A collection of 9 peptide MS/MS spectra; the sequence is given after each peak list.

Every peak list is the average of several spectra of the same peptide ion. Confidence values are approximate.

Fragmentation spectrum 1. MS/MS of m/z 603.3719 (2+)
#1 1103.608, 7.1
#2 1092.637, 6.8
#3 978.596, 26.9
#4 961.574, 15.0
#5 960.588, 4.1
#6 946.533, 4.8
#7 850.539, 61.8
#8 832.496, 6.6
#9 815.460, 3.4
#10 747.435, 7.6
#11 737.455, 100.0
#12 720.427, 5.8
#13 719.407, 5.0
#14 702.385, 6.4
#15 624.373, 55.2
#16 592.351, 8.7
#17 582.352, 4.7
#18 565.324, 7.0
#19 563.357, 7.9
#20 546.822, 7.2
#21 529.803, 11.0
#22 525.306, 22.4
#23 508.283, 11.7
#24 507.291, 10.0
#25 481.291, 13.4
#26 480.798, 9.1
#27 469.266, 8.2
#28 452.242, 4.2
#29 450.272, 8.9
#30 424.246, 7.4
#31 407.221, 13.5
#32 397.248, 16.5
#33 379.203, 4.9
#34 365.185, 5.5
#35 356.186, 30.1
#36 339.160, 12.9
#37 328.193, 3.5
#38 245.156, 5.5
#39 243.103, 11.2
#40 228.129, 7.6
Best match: LNQILVQHIK, 99%
Theoretical neutral mass: 1204.7292 Da
Annotation: y3+ +HIK = 397.248 | y4+ +Q = 525.306 | y5+ +V = 624.373 | y6+ +L = 737.455 | y7+ +I = 850.539 | y8+ +Q = 978.596 | y9+ +N = 1092.637 | y9++ = 546.822 | b2+ +LN = 228.129 | b3+ +Q = 356.186 | b4+ +I = 469.266 | b5+ +L = 582.352 | b8+ +VQH = 946.533 | y4-H2O+ = 507.291 | y4-NH3+ = 508.283 | y6-NH3+ = 720.427 | y8-NH3+ = 961.574 | y8-NH3++ = 481.291 | b3-NH3+ = 339.160 | b4-NH3+ = 452.242 | b5-NH3+ = 565.324 | a3+ = 328.193 | internal NQ = 243.103 | internal VQH = 365.185 | internal QHI = 379.203

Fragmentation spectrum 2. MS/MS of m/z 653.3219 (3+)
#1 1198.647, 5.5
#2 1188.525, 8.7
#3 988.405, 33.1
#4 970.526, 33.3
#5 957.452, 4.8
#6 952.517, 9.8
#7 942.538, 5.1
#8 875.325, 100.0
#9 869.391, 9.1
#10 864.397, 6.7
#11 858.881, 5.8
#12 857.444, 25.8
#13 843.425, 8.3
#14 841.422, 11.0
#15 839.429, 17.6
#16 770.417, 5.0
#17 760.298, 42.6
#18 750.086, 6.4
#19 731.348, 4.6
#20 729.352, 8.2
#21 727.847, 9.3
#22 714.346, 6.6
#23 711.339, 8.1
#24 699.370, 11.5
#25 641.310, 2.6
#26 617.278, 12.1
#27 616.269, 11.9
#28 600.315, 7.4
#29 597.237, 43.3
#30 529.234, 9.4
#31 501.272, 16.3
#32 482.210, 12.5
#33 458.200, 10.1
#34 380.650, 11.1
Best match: LKPTC[Carbamidomethyl]VASLIDYDFC[Carbamidomethyl]R, 99%
Theoretical neutral mass: 1956.9438 Da
Annotation: y3+ +FC[Carbamidomethyl]R = 482.210 | y4+ +D = 597.237 | y5+ +Y = 760.298 | y5++ = 380.650 | y6+ +D = 875.325 | y7+ +I = 988.405 | y9+ +SL = 1188.525 | y14++ = 858.881 | b5+ = 600.315 | b6+ +V = 699.370 | b7+ +A = 770.417 | b8+ +S = 857.444 | b9+ +L = 970.526 | b11+ +ID = 1198.647 | b8-H2O+ = 839.429 | b9-H2O+ = 952.517 | a9+ = 942.538 | internal PTC[Carbamidomethyl]V = 458.200 | internal PTC[Carbamidomethyl]VA = 529.234 | internal PTC[Carbamidomethyl]VAS = 616.269

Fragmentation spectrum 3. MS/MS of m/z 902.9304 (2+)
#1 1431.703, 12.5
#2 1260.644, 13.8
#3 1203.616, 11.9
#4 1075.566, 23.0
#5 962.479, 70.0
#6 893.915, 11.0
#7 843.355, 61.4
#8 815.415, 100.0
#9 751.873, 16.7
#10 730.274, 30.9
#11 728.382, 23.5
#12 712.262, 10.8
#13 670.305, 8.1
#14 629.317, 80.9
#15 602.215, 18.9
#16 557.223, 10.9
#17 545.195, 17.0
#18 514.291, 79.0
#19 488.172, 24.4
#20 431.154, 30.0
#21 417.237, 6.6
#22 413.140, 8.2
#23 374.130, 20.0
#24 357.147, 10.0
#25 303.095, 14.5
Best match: [Acetyl]-MEAGGGGQLFSVDPLER, 99%
Theoretical neutral mass: 1803.8461 Da
Annotation: y3+ +LER = 417.237 | y4+ +P = 514.291 | y5+ +D = 629.317 | y6+ +V = 728.382 | y7+ +S = 815.415 | y8+ +F = 962.479 | y9+ +L = 1075.566 | y10+ +Q = 1203.616 | y11+ +G = 1260.644 | y14+ +GGG = 1431.703 | y15++ +A = 751.873 | b2+ +[Acetyl]-ME = 303.095 | b3+ +A = 374.130 | b4+ +G = 431.154 | b5+ +G = 488.172 | b6+ +G = 545.195 | b7+ +G = 602.215 | b8+ +Q = 730.274 | b9+ +L = 843.355 | b4-H2O+ = 413.140 | b8-H2O+ = 712.262 | precursor-H2O++ = 893.915

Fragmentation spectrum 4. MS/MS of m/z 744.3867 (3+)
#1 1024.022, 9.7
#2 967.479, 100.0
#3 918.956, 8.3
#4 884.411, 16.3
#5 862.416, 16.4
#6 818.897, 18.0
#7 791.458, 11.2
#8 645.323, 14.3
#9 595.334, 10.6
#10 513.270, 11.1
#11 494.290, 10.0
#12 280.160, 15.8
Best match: PSIPLSPVLEQWNQEGHTAK, 90%
Theoretical neutral mass: 2230.1382 Da
Annotation: y5+ = 513.270 | y8+ +NQE = 884.411 | y14++ = 818.897 | y15++ +S = 862.416 | y16++ +L = 918.956 | y17++ +P = 967.479 | y17+++ = 645.323 | y18++ +I = 1024.022 | b6+ = 595.334 | b8+ +PV = 791.458 | b3-H2O+ = 280.160 | internal PLSPV = 494.290

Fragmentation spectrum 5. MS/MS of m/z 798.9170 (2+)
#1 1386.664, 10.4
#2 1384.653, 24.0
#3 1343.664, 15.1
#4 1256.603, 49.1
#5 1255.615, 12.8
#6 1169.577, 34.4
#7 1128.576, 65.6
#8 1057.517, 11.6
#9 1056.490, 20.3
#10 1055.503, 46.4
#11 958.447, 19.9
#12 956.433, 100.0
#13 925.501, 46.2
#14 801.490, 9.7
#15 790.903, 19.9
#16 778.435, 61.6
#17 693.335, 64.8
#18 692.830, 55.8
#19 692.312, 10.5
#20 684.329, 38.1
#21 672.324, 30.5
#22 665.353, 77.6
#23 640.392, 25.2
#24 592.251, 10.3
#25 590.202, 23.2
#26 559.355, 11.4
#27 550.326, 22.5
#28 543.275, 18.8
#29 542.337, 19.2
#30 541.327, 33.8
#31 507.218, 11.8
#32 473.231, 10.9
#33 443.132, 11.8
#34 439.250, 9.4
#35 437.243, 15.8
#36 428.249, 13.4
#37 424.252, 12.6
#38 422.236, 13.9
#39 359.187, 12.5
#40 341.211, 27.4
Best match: LVQSDEFIDLVYR, 99%
Theoretical neutral mass: 1595.8195 Da
Annotation: y3+ +VYR = 437.243 | y4+ +L = 550.326 | y5+ +D = 665.353 | y6+ +I = 778.435 | y7+ +F = 925.501 | y9+ +DE = 1169.577 | y10+ +S = 1256.603 | y11+ +Q = 1384.653 | y11++ = 692.830 | b3+ +LVQ = 341.211 | b4+ +S = 428.249 | b5+ +D = 543.275 | b6+ +E = 672.324 | y11-NH3++ = 684.329 | y11++ 13C = 693.335

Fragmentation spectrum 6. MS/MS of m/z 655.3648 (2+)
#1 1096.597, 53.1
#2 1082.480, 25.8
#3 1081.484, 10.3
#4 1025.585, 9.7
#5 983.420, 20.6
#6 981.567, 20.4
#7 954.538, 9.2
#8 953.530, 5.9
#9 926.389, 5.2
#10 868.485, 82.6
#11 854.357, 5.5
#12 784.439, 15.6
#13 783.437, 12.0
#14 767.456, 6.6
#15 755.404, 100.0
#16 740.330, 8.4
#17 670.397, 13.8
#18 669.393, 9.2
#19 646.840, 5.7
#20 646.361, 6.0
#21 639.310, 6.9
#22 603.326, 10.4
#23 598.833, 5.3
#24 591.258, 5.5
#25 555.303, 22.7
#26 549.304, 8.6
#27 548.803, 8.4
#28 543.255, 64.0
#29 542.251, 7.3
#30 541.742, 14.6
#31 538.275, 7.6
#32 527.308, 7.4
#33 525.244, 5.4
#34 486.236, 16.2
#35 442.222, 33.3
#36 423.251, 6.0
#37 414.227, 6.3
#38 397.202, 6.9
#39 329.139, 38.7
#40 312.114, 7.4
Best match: NVDLLVLGSHSR, 99%
Theoretical neutral mass: 1308.7150 Da
Annotation: y4+ = 486.236 | y5+ +G = 543.255 | y7+ +VL = 755.404 | y8+ +L = 868.485 | y9+ +L = 981.567 | y10+ +D = 1096.597 | y10++ = 548.803 | b3+ +NVD = 329.139 | b4+ +L = 442.222 | b5+ +L = 555.303 | b7+ +VL = 767.456 | y5-H2O+ = 525.244 | y6-NH3+ = 639.310 | b3-NH3+ = 312.114 | b5-NH3+ = 538.275 | a4+ = 414.227 | a5+ = 527.308 | precursor-NH3++ = 646.840 | y10++ 13C = 549.304

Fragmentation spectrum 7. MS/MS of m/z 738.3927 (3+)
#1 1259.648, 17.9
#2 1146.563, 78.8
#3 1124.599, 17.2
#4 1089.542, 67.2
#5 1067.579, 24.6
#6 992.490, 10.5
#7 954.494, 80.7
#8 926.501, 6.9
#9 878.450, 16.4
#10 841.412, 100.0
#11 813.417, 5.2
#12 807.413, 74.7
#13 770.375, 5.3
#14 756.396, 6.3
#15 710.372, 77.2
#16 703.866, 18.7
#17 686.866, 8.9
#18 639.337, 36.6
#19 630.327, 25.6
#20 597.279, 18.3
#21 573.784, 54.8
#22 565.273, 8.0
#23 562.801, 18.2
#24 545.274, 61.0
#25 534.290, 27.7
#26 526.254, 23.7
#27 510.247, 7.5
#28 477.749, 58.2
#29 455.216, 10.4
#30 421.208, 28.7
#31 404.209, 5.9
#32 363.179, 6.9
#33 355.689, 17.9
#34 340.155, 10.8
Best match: PTGGAAAIAMLIGPNAPISFESK, 99%
Theoretical neutral mass: 2212.1562 Da
Annotation: y3+ +ESK = 363.179 | y4+ +F = 510.247 | y5+ +S = 597.279 | y7+ +PI = 807.413 | y7++ = 404.209 | y8+ +A = 878.450 | y9+ +N = 992.490 | y10+ +P = 1089.542 | y10++ = 545.274 | y11+ +G = 1146.563 | y11++ = 573.784 | y12+ +I = 1259.648 | y12++ = 630.327 | y13++ +L = 686.866 | b6+ = 455.216 | b7+ +A = 526.254 | b8+ +I = 639.337 | b9+ +A = 710.372 | b10+ +M = 841.412 | b11+ +L = 954.494 | b12+ +I = 1067.579 | b13+ +G = 1124.599 | y11-NH3++ = 565.273 | a10+ = 813.417 | a11+ = 926.501 | internal GPNA = 340.155

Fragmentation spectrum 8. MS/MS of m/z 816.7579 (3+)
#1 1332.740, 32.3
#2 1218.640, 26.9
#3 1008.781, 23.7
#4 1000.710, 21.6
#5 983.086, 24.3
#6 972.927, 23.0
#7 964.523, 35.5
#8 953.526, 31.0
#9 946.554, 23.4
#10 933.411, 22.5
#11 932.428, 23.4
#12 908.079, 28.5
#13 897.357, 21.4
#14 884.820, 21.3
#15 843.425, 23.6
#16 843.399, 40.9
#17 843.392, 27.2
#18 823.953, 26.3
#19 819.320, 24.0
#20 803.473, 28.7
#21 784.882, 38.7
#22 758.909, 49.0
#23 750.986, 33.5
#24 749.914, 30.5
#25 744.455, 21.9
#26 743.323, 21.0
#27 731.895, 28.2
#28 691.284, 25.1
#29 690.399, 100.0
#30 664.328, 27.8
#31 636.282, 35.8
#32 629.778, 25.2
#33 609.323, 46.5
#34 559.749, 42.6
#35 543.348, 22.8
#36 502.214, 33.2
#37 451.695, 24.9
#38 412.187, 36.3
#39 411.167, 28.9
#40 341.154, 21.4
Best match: PADQMFEIVSLADDLLPHIPAR, 90%
Theoretical neutral mass: 2447.2519 Da
Annotation: y6+ = 690.399 | y7+ +L = 803.473 | y11++ = 609.323 | y14++ +VSL = 758.909 | y17++ +FEI = 953.526 | b4+ = 412.187 | b7+ +MFE = 819.320 | b8+ +I = 932.428 | y14-H2O++ = 749.914

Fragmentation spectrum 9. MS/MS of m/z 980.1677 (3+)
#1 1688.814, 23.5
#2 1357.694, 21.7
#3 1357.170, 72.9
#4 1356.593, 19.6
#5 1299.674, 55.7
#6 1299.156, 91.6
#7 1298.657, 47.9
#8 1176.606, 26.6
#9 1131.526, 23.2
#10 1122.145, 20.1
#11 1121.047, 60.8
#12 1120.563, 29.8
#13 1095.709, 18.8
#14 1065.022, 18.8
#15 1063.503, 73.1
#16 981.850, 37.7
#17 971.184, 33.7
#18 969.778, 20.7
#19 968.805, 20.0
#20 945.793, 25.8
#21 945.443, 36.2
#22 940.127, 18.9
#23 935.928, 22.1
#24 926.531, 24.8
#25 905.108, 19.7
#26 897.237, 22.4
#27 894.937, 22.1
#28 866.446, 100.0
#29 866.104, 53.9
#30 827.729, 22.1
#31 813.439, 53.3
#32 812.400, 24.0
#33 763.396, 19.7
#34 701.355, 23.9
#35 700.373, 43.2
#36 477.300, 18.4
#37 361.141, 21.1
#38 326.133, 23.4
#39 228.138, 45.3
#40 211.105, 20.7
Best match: NLDPFLLLDEFTVYKPAGFPDHPHR, 90%
Theoretical neutral mass: 2937.4814 Da
Annotation: y18++ = 1063.503 | y20++ +LL = 1176.606 | y22++ +PF = 1298.657 | y22+++ = 866.104 | b2+ +NL = 228.138 | b6+ = 700.373 | b7+ +L = 813.439 | b8+ +L = 926.531 | y8-NH3+ = 945.443 | b2-NH3+ = 211.105 | b3-NH3+ = 326.133 | b11-H2O+ = 1299.674 | y22+++ 13C = 866.446 | y22++ 13C = 1299.156

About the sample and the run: Species: Zea mays. Fragmentation | CID.